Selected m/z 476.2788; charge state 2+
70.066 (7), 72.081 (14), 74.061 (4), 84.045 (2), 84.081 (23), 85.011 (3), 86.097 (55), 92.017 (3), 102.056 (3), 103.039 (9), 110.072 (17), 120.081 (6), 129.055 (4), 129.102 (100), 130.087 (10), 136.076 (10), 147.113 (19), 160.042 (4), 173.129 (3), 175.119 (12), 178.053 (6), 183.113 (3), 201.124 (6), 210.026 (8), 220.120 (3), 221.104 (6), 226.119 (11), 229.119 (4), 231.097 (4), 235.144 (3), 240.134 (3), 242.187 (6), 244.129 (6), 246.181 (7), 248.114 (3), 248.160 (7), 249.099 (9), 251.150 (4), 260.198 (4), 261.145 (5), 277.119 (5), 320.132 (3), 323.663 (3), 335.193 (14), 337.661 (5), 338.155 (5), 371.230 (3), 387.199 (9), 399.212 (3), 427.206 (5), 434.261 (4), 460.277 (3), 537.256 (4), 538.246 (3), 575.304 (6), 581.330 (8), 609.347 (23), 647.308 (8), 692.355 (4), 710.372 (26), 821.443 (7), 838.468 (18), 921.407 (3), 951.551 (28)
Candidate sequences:
* LKEFVSTK [confident, 99%]
Mods: none
Calculated monoisotopic mass: 950.5437 Da
Precursor mass error: -0.7 ppm
Cleavages seen: 7 of 7
Order not fixed by the main ion series: none
What each peak is:
70.066 7 unassigned
72.081 14 immonium V
74.061 4 immonium T
84.045 2 immonium E-18
84.081 23 immonium K-17
85.011 3 unassigned
86.097 55 immonium L/I
92.017 3 unassigned
102.056 3 immonium E
103.039 9 unassigned
110.072 17 unassigned
120.081 6 immonium F
129.055 4 unassigned
129.102 100 y1-18
130.087 10 y1-17
136.076 10 unassigned
147.113 19 y1
160.042 4 unassigned
173.129 3 unassigned
175.119 12 unassigned
178.053 6 unassigned
183.113 3 unassigned
201.124 6 unassigned
210.026 8 unassigned
220.120 3 unassigned
221.104 6 unassigned
226.119 11 unassigned
229.119 4 unassigned
231.097 4 unassigned
235.144 3 unassigned
240.134 3 unassigned
242.187 6 b2
244.129 6 unassigned
246.181 7 unassigned
248.114 3 unassigned
248.160 7 y2
249.099 9 unassigned
251.150 4 unassigned
260.198 4 unassigned
261.145 5 unassigned
277.119 5 unassigned
320.132 3 unassigned
323.663 3 unassigned
335.193 14 y3
337.661 5 unassigned
338.155 5 unassigned
371.230 3 b3
387.199 9 unassigned
399.212 3 unassigned
427.206 5 unassigned
434.261 4 y4
460.277 3 unassigned
537.256 4 unassigned
538.246 3 unassigned
575.304 6 unassigned
581.330 8 y5
609.347 23 unassigned
647.308 8 unassigned
692.355 4 y6-18
710.372 26 y6
821.443 7 y7-17
838.468 18 y7
921.407 3 unassigned
951.551 28 p

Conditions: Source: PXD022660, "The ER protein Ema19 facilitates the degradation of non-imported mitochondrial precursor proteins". The study's record names Chlamydomonas reinhardtii and Saccharomyces cerevisiae. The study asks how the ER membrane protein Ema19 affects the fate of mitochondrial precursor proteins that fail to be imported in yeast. Recorded for this sample: material: cell lysate; medium: full medium with 2% glucose; extract: GFP-Trap co-immunoprecipitation, on-bead tryptic digest. Protease for the digest: trypsin. Measurements were performed with Q Exactive HF as the instrument. Note that fragments of known charge are reported as if singly charged.